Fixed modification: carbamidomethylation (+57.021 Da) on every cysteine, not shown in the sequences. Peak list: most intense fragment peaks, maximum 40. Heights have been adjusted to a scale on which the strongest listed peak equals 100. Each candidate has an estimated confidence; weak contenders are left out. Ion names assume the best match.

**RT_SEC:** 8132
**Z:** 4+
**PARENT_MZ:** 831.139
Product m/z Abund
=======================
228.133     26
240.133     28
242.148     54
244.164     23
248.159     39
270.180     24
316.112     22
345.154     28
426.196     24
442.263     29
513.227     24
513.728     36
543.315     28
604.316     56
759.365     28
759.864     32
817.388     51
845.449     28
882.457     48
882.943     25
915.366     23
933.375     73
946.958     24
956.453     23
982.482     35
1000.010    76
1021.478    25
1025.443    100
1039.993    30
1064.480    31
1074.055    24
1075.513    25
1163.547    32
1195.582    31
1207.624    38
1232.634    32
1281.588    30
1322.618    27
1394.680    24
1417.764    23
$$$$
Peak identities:
mz,ion
240.133,internal PAA
248.159,y2
316.112,internal DAE
426.196,internal PAAAD
817.388,y14-NH3^2
915.366,b9-H2O
933.375,b9
946.958,y16^2
982.482,y17^2
1039.993,y18^2
1075.513,y19^2
1281.588,y11
1322.618,b25^2
1394.680,y12
Ranked matches:
#1 PMLCGGTSEPAAADAEIQQLCDTVKTEAETK, probability 90%
Mods: only the fixed ones
Calculated monoisotopic mass: 3320.5211 Da
Cleavages seen: 9 of 30
Species: Sparus aurata
Residues whose order the peaks leave open: P1-E9, P10-A12, E16-Q19, C21-K25, T26-E29, T30-K31

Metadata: The sample material stems from Sparus aurata. The sample: material: skin mucus; treatment: hypoxia. Cleaved with trypsin. Instrument | Q Exactive.